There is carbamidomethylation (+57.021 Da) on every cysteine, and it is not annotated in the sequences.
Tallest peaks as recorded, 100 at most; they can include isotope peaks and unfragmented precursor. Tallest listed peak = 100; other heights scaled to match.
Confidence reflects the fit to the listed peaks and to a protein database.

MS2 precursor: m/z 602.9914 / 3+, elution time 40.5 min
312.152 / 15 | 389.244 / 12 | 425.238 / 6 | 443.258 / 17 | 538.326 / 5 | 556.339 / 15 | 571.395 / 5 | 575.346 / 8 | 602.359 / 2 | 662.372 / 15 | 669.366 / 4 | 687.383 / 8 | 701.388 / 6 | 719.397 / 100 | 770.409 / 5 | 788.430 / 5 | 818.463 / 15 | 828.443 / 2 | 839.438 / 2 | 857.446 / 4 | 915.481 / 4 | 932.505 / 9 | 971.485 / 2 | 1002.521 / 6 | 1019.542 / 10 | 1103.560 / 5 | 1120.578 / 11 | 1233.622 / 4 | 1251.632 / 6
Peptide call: N[Deamidated]TLLIMTSNVGSSVIEK - 98%
Mods: deamidation on N1
Monoisotopic mass: 1805.9445 Da
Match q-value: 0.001
Assignments:
* 312.152 = b3-H2O
* 389.244 = y3
* 425.238 = b4-H2O
* 443.258 = b4
* 538.326 = b5-H2O
* 556.339 = b5
* 575.346 = y5
* 662.372 = y6
* 669.366 = b6-H2O
* 687.383 = b6
* 701.388 = y7-H2O
* 719.397 = y7
* 770.409 = b7-H2O
* 788.430 = b7
* 818.463 = y8
* 857.446 = b8-H2O
* 915.481 = y9-NH3
* 932.505 = y9
* 971.485 = b9-H2O
* 1002.521 = y10-NH3
* 1019.542 = y10
* 1103.560 = y11-NH3
* 1120.578 = y11
* 1233.622 = y12-H2O
* 1251.632 = y12

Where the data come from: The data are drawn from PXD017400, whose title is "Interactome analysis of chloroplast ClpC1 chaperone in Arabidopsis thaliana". Sample origin: Arabidopsis thaliana. Proteins were digested with trypsin. MS instrument: Q Exactive.